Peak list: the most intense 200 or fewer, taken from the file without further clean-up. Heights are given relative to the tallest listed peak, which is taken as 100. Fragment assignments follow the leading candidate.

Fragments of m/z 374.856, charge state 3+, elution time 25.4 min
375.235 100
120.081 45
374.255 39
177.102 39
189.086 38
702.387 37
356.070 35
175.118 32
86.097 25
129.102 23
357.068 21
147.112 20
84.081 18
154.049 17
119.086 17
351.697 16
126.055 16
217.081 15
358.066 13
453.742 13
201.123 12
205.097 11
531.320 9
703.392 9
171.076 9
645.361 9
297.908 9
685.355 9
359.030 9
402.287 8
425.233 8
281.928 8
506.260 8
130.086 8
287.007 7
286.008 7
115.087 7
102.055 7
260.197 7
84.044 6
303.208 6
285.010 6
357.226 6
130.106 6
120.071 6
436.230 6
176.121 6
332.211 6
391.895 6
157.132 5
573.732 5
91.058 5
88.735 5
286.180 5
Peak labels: 120.081 = imm(F), 189.086 = a2, 702.387 = y6, 175.118 = y1, 84.081 = imm(K-NH3), 351.697 = y6++, 217.081 = b2, 453.742 = y8++, 531.320 = y4, 703.392 = y6 13C, 645.361 = y5, 685.355 = y6-NH3, 402.287 = y3, 425.233 = y7++, 102.055 = imm(E), 84.044 = imm(E-H2O), 303.208 = y2, 176.121 = y1 13C
Shortlist:
* SEGFGNEVKR (confidence 0.99)
Modified residues: none; Formula: C47H75N15O17; Calculated monoisotopic mass: 1121.5465 Da; Share of listed intensity explained: 35%; Cleavages seen: 8 of 9; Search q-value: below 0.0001; Precursor neutral mass: 1121.546 Da; Order taken from the database: S1-E2

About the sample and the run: Sample: Bacillus atrophaeus ATCC 9372. Proteolysis: trypsin. Spectra were acquired on Q Exactive HF.